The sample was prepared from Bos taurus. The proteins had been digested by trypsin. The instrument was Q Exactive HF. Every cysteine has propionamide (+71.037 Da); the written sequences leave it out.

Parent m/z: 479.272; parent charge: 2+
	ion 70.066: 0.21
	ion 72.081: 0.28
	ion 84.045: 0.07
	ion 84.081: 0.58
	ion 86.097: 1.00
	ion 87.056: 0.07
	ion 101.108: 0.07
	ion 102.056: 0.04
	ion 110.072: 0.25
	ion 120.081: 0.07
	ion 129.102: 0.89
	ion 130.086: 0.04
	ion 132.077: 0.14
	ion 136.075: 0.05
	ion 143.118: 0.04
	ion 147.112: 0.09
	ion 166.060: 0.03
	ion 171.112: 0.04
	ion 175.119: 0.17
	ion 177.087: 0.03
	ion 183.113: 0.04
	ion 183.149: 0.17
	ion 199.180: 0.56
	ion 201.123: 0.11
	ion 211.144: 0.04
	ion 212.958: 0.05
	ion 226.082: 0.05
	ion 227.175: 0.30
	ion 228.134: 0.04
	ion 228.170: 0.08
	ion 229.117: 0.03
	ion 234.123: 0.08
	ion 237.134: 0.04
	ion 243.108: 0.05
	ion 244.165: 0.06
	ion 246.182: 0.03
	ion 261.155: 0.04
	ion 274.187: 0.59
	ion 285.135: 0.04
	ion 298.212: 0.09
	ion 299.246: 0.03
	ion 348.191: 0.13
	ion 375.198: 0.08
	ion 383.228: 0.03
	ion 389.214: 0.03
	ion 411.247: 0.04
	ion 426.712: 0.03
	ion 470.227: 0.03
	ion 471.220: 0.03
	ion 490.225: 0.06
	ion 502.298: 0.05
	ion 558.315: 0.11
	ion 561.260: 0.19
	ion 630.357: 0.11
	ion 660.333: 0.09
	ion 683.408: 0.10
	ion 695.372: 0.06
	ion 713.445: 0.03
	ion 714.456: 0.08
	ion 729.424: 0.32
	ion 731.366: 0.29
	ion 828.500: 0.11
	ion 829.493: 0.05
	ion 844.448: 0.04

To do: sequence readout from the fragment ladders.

For the precursor at m/z 479.272 in charge state 2+, the neutral mass is 956.529 Da.

y series from the C-terminal end, starting value H2O + H+ (19.018):
y1 147.112: +128.094 = K
y2 261.155: +114.043 = N
y3 375.198: +114.043 = N
y4 490.225: +115.027 = D
y5 561.260: +71.035 = A
y6 660.333: +99.073 = V
y7 731.366: +71.033 = A
y8 844.448: +113.082 = L/I
The gap from the last y ion to the whole peptide (MH+) is 113.09, which corresponds to L/I

The b-ion series, read from the N-terminus, with a start of 1.007 (one proton):
b2 227.175: +226.168 = a gap consistent with L/I + L/I
b3 298.212: +71.037 = A

Matched peptide: ILAVADNNK. Calculated mass: 956.529 Da. Note that the steps do not separate L from I.

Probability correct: 99%
What each peak is: y1 (147.112) | y2 (261.155) | y3 (375.198) | y4 (490.225) | y5 (561.260) | y6 (660.333) | y7 (731.366) | y8 (844.448) | b2 (227.175) | b3 (298.212) | y1-H2O (129.102) | y1-NH3 (130.086) | a2 (199.180) | Imm-V (72.081) | Imm-K-NH3 (84.081) | Imm-L/I (86.097) | Imm-N (87.056) | Imm-K (101.108)
Apparently also in the isolation window: KVVQLDVR [z=2] - y1 (175.119) | b2 (228.170) | y2 (274.187) | y3 (389.214) | y4 (502.298) | y5 (630.357) | b6 (683.408) | y6 (729.424)